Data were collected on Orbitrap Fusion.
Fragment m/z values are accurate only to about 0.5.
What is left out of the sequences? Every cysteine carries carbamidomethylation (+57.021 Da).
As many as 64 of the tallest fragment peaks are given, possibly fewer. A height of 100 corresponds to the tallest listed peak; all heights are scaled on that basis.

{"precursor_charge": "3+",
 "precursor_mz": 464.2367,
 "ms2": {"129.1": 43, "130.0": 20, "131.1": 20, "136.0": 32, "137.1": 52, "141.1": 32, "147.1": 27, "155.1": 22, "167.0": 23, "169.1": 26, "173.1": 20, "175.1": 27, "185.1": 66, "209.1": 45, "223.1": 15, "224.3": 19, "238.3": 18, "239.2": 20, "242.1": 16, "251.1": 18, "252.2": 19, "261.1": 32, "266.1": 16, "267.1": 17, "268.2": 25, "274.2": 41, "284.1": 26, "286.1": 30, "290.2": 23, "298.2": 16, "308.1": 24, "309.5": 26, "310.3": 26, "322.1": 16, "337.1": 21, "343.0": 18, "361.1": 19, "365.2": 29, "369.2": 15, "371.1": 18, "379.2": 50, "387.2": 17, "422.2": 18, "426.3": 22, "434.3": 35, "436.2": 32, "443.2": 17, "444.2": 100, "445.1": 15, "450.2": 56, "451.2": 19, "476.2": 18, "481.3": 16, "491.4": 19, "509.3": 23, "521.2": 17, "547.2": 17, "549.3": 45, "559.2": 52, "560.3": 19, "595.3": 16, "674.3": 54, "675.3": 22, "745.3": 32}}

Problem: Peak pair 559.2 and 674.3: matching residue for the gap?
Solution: The step is 115.1; aspartate (D) has residue mass 115.0 and matches it.

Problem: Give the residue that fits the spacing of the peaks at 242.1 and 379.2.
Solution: The observed gap, 137.1, agrees with the residue mass of histidine (H), 137.1.

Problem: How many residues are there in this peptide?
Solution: The peptide has 13 residues.

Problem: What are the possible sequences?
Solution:
* LQHAVPADDGTTR[Label:13C(6)15N(4)] (confidence 99%)

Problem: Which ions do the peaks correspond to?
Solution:
* 167.0 = y1-H2O
* 185.1 = y1
* 242.1 = b2
* 268.2 = y2-H2O
* 286.1 = y2
* 369.2 = y3-H2O
* 379.2 = b3
* 387.2 = y3
* 422.2 = a4 or y8(2+)
* 444.2 = y4
* 445.1 = y4+i
* 450.2 = b4
* 451.2 = b4+i
* 521.2 = a5
* 549.3 = b5
* 559.2 = y5
* 560.3 = y5+i
* 674.3 = y6
* 675.3 = y6+i
* 745.3 = y7

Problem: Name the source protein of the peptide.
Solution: Plakophilin-4 (PKP4, Q99569), residues 497 to 509.

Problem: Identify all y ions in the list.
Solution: y1, y2, y3, y4, y5, y6 and y7.

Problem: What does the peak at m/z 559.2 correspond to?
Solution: Ion: y5. m/z: 559.2. Corresponds to the last 5 residues (DGTTR), charge 1+.

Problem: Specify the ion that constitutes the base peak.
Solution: You are looking at y4 at m/z 444.2, which corresponds to the last 4 residues (GTTR), charge 1+.